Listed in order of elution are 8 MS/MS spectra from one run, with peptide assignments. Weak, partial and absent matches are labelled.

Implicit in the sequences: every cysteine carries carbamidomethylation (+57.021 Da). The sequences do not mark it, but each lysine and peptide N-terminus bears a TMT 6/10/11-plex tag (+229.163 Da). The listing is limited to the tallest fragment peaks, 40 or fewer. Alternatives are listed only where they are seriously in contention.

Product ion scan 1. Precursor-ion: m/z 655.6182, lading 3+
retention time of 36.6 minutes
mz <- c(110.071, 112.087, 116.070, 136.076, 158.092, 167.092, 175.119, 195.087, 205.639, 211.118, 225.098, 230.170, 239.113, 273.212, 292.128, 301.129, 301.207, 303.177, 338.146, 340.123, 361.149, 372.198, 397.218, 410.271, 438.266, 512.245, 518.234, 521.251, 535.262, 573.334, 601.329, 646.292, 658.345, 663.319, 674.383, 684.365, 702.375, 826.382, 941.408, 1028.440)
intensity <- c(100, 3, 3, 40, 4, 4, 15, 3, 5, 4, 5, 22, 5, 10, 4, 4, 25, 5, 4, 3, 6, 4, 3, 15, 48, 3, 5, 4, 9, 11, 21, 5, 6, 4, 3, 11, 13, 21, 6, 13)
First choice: AHYTHSDYQYS(ph)QR 0.99
Modified residues: phosphorylation on S11
Bond coverage: 7 of 12
Organism: Homo sapiens
Precursor neutral mass: 1963.833 Da
Annotated peaks:
* 175.12 = y1
* 303.18 = y2
* 301.21 = b1
* 438.27 = b2
* 601.33 = b3
* 702.38 = b4
* 521.25 = b7++
* 158.09 = y1-NH3
* 372.20 = y3-H3PO4
* 535.26 = y4-H3PO4
* 663.32 = y5-H3PO4
* 826.38 = y6-H3PO4
* 941.41 = y7-H3PO4
* 1028.44 = y8-H3PO4
* 684.37 = b4-H2O
* 512.25 = b7-H2O++
* 273.21 = a1
* 410.27 = a2
* 573.33 = a3
* 674.38 = a4
* 211.12 = int TH-CO
* 225.10 = int HS
* 239.11 = int TH
* 292.13 = int YQ
* 301.13 = int HY
* 340.12 = int HSD
* 110.07 = imm(H)
* 112.09 = imm(R-NH3)
* 136.08 = imm(Y)
* 230.17 = cleaved tag

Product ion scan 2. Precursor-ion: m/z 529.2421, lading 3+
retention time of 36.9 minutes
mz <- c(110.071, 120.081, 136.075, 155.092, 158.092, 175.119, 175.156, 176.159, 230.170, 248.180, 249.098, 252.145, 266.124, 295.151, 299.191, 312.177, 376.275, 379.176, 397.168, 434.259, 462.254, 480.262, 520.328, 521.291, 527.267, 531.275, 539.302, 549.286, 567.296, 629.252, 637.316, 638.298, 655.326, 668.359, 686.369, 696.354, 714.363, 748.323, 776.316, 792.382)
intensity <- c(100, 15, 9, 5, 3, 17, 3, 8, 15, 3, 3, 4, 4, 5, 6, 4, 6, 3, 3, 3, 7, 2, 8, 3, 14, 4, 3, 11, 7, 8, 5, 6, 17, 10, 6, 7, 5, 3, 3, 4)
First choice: S(ph)YSFHQSQHR 0.95
Modified residues: phosphorylation on S1
Bond coverage: 6 of 9
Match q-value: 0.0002
Organism: Homo sapiens
Precursor neutral mass: 1584.704 Da
Annotated peaks:
* 175.12 = y1
* 312.18 = y2
* 527.27 = y4
* 655.33 = y5
* 792.38 = y6
* 397.17 = b1
* 158.09 = y1-NH3
* 295.15 = y2-NH3
* 637.32 = y5-H2O
* 638.30 = y5-NH3
* 462.25 = b2-H3PO4
* 549.29 = b3-H3PO4
* 629.25 = b3-H2O
* 696.35 = b4-H3PO4
* 776.32 = b4-H2O
* 266.12 = int HQ
* 110.07 = imm(H)
* 120.08 = imm(F)
* 136.08 = imm(Y)
* 230.17 = cleaved tag

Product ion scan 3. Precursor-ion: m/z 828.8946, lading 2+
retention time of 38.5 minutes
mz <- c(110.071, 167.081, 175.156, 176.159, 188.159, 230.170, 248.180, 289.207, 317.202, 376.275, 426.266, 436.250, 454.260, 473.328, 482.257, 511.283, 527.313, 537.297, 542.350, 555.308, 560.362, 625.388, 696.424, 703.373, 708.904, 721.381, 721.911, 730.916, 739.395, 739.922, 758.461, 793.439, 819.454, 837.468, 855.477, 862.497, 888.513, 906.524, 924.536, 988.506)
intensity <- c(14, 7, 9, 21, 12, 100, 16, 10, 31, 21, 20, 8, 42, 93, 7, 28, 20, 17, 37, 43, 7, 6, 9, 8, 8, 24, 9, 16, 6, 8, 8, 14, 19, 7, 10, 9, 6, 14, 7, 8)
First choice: SHTPSPT(ph)S(ph)PK 0.35 / SHTPS(ph)PTS(ph)PK 0.15 / SHT(ph)PS(ph)PTSPK 0.15 / SHTPS(ph)PT(ph)SPK 0.15
Organism: Homo sapiens
Precursor neutral mass: 1655.775 Da
Annotated peaks (best match):
* 376.28 = y1
* 473.33 = y2
* 317.20 = b1
* 454.26 = b2
* 555.31 = b3
* 739.40 = b5
* 542.35 = y3-H3PO4
* 436.25 = b2-H2O
* 537.30 = b3-H2O
* 721.38 = b5-H2O
* 289.21 = a1
* 426.27 = a2
* 527.31 = a3
* 110.07 = imm(H)
* 230.17 = cleaved tag

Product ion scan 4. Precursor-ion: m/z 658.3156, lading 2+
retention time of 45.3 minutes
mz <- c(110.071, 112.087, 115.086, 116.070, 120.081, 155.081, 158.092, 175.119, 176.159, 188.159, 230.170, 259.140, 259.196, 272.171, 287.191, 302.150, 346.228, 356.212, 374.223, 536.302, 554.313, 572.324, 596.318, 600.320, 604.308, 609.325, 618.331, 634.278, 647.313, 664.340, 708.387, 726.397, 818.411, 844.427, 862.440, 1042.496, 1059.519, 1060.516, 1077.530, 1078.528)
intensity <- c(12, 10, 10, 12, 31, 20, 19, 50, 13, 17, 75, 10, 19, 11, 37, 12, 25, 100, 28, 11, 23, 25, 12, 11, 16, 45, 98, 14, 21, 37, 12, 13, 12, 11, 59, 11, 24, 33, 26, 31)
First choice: GS(ph)PTPGFSTR 0.98
Modified residues: phosphorylation on S2
Bond coverage: 4 of 9
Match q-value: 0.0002
Organism: Homo sapiens
Precursor neutral mass: 1314.617 Da
Annotated peaks:
* 175.12 = y1
* 664.34 = y6
* 862.44 = y8
* 287.19 = b1
* 158.09 = y1-NH3
* 259.14 = y2-NH3
* 647.31 = y6-NH3
* 844.43 = y8-H2O
* 356.21 = b2-H3PO4
* 554.31 = b4-H3PO4
* 634.28 = b4-H2O
* 708.39 = b6-H3PO4
* 259.20 = a1
* 609.33 = prec-H3PO4++
* 155.08 = int PG
* 302.15 = int PGF
* 112.09 = imm(R-NH3)
* 120.08 = imm(F)
* 230.17 = cleaved tag

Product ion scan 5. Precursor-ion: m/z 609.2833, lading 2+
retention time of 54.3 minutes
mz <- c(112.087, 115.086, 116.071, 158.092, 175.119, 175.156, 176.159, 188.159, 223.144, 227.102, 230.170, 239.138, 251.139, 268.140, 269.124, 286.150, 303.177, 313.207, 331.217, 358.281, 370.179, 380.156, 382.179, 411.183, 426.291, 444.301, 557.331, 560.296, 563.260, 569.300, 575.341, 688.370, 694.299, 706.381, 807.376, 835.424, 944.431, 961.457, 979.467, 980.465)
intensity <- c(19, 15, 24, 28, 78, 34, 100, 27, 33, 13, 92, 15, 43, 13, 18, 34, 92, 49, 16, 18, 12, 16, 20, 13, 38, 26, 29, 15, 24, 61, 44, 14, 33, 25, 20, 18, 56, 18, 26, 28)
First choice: T(ph)LMMEQR 0.99
Modified residues: phosphorylation on T1
Bond coverage: 5 of 6
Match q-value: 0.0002
Precursor neutral mass: 1216.552 Da
Annotated peaks:
* 175.12 = y1
* 303.18 = y2
* 563.26 = y4
* 694.30 = y5
* 807.38 = y6
* 411.18 = b1
* 158.09 = y1-NH3
* 286.15 = y2-NH3
* 426.29 = b2-H3PO4
* 557.33 = b3-H3PO4
* 688.37 = b4-H3PO4
* 560.30 = prec-H3PO4++
* 112.09 = imm(R-NH3)
* 230.17 = cleaved tag

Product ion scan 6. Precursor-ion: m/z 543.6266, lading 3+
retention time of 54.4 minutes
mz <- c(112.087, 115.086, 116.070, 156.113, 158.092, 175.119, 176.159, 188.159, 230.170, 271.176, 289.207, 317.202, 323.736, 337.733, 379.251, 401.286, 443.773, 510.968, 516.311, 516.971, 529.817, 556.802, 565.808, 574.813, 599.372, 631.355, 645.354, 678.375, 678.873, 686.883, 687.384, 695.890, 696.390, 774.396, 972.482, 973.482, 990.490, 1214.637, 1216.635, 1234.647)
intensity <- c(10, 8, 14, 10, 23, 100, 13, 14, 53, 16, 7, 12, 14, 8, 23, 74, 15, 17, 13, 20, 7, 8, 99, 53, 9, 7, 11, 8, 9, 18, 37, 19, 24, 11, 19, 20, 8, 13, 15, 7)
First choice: SKT(ph)EEDILR 0.98
Modified residues: phosphorylation on T3
Bond coverage: 7 of 8
Organism: Homo sapiens
Precursor neutral mass: 1627.858 Da
Annotated peaks:
* 175.12 = y1
* 401.29 = y3
* 516.31 = y4
* 645.35 = y5
* 774.40 = y6
* 317.20 = b1
* 337.73 = b2++
* 158.09 = y1-NH3
* 271.18 = y2-NH3
* 379.25 = b3-H3PO4++
* 443.77 = b4-H3PO4++
* 565.81 = b6-H3PO4++
* 289.21 = a1
* 510.97 = prec-H3PO4+++
* 112.09 = imm(R-NH3)
* 230.17 = cleaved tag

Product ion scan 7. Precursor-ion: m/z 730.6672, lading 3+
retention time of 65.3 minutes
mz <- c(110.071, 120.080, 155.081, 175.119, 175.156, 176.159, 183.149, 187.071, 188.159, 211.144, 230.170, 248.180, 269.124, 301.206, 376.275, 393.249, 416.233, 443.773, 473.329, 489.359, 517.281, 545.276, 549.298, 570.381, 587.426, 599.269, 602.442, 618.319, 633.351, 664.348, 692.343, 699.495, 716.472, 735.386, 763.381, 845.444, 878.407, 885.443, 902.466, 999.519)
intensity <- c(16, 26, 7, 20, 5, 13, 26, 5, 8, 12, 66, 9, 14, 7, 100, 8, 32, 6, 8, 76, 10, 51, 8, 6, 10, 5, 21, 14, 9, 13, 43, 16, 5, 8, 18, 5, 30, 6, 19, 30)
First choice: ADEFADQSPGNLS(ph)SSSLR 0.85
Modified residues: phosphorylation on S13
Bond coverage: 8 of 17
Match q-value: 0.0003
Organism: Homo sapiens
Precursor neutral mass: 2188.980 Da
Annotated peaks:
* 175.12 = y1
* 549.30 = y5
* 301.21 = b1
* 416.23 = b2
* 545.28 = b3
* 692.34 = b4
* 763.38 = b5
* 878.41 = b6
* 618.32 = y6-H3PO4
* 845.44 = y8-H3PO4
* 902.47 = y9-H3PO4
* 999.52 = y10-H3PO4
* 517.28 = a3
* 664.35 = a4
* 735.39 = a5
* 269.12 = int PGN
* 120.08 = imm(F)
* 230.17 = cleaved tag

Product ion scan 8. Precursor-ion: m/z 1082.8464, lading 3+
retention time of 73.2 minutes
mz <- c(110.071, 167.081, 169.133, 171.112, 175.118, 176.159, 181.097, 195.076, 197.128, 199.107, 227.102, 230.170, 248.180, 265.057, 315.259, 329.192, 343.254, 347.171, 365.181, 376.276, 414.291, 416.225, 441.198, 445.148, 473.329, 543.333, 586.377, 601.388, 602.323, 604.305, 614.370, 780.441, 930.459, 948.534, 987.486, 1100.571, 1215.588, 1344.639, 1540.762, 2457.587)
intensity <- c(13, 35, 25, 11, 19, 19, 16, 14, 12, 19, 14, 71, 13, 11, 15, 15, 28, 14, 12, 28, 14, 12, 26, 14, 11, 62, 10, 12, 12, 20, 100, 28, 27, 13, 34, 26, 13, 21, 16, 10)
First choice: LAEAPS(ph)PAPTPSPT(ph)PVEDLGPQTSTSPGR 0.40 / LAEAPS(ph)PAPTPS(ph)PTPVEDLGPQTSTSPGR 0.30 / LAEAPS(ph)PAPT(ph)PSPTPVEDLGPQTSTSPGR 0.25
Organism: Homo sapiens
Precursor neutral mass: 3245.517 Da
Annotated peaks (best match):
* 175.12 = y1
* 329.19 = y3
* 416.23 = y4
* 604.31 = y6
* 930.46 = y9
* 987.49 = y10
* 1100.57 = y11
* 1215.59 = y12
* 1344.64 = y13
* 1540.76 = y15
* 343.25 = b1
* 414.29 = b2
* 543.33 = b3
* 614.37 = b4
* 780.44 = b6-H3PO4
* 948.53 = b8-H3PO4
* 315.26 = a1
* 586.38 = a4
* 169.13 = int PV-CO
* 171.11 = int LG
* 181.10 = int PT-H2O
* 197.13 = int PV
* 199.11 = int PT
* 265.06 = int PS(ph)
* 441.20 = int PVED
* 230.17 = cleaved tag

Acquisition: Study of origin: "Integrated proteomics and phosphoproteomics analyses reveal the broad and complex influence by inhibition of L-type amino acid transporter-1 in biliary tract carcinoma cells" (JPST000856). Organism: Homo sapiens. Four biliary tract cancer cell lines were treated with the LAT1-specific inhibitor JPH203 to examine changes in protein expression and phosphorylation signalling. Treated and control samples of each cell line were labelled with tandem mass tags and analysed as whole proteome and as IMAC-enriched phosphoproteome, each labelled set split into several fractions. Sample details: strain: KKU-100; material: biliary tract cancer cells; extract: IMAC phosphopeptide enrichment. Digestion protease: trypsin. For these measurements the instrument was Q Exactive.